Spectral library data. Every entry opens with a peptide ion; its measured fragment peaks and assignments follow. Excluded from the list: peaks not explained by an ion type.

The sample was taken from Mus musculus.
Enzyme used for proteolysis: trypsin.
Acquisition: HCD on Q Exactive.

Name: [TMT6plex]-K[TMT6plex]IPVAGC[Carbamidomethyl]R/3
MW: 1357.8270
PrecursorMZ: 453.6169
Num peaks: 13
112.087 101 Imm-R-NH3
158.093 109 y1-NH3
175.119 250 y1
230.170 999 tag ion
294.218 308 b1++
350.760 178 b2++
448.821 118 b4++
463.208 108 y4
484.339 88 b5++
512.850 97 b6++
587.428 91 b1
659.330 400 y6
772.413 73 y7
How sure: 0.99